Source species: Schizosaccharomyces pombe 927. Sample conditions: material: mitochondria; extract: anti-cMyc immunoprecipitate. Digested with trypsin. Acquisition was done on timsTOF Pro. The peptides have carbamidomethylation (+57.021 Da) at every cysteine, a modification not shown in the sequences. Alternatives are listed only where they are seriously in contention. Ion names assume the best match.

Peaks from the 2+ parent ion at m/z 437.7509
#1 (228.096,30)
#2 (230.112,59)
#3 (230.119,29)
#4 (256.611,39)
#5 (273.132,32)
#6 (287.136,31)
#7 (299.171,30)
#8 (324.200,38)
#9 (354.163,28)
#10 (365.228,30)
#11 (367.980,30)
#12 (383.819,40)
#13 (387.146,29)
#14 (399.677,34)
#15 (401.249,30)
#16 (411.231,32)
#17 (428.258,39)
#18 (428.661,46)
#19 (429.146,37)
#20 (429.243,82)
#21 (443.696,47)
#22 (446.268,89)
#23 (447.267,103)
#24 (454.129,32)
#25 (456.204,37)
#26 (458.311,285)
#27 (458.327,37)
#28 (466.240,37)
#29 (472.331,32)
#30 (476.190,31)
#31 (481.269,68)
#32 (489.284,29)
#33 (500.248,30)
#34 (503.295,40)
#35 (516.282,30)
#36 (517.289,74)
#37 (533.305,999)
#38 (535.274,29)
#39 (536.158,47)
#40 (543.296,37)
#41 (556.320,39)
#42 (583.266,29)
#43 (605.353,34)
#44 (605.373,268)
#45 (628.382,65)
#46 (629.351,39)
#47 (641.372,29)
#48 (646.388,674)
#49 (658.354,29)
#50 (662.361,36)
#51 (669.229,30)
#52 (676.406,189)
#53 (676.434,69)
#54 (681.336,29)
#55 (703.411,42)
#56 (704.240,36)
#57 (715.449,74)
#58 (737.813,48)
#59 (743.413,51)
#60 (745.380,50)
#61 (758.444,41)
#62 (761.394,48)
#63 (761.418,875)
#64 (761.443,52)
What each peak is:
446.268  y4+
533.305  y5+
646.388  y6+
761.418  y7+
428.258  y4-H2O+
516.282  y5-NH3+
628.382  y6-H2O+
629.351  y6-NH3+
743.413  y7-H2O+
411.231  b4-H2O+
429.243  precursor-NH3++
Proposed peptides:
* LDISTGLR	probable, 95%
Error: -5.4 ppm | Matched intensity: 52% | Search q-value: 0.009 | Protein's organism: Schizosaccharomyces pombe | Stretches of unproven order: T5-R8